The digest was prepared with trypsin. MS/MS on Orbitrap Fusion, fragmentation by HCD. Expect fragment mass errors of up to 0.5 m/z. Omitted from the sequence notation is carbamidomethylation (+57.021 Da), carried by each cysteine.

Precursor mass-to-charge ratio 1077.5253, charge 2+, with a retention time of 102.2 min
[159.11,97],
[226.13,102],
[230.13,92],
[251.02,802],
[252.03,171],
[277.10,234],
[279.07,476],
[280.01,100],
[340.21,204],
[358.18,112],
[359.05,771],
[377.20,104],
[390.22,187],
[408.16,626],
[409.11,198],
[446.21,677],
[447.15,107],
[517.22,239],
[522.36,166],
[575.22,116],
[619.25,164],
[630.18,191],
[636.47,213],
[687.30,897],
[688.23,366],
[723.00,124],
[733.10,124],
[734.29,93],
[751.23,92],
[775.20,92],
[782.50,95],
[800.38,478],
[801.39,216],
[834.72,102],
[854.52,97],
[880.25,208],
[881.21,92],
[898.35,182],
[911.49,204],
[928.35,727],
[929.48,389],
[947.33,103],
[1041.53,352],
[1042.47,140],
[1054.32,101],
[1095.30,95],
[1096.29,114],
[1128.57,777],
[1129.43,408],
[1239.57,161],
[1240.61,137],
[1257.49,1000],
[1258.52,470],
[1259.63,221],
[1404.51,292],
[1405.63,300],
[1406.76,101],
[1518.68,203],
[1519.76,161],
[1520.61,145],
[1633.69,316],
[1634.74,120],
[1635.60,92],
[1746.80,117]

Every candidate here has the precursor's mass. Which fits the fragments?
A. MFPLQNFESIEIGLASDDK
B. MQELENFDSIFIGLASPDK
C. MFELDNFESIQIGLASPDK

Option C. Series b and y, matched ions: 3 for A, 7 for B and 17 for C.

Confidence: secure
Peak annotations: 251.02 [a2] | 279.07 [b2] | 359.05 [y3] | 390.22 [b3-H2O] | 408.16 [b3] | 409.11 [b3 isotope] | 446.21 [y4] | 447.15 [y4 isotope] | 517.22 [y5] | 630.18 [y6] | 687.30 [y7] | 688.23 [y7 isotope] | 733.10 [b6-NH3] | 800.38 [y8] | 801.39 [y8 isotope] | 880.25 [b7-NH3] | 881.21 [b7-NH3 isotope] | 911.49 [y9-NH3] | 928.35 [y9] | 929.48 [y9 isotope] | 1041.53 [y10] | 1042.47 [y10 isotope] | 1095.30 [b9-H2O] | 1096.29 [b9-NH3] | 1128.57 [y11] | 1129.43 [y11 isotope] | 1239.57 [y12-H2O] | 1257.49 [y12] | 1258.52 [y12 isotope] | 1518.68 [y14] | 1519.76 [y14 isotope] | 1633.69 [y15] | 1634.74 [y15 isotope] | 1746.80 [y16]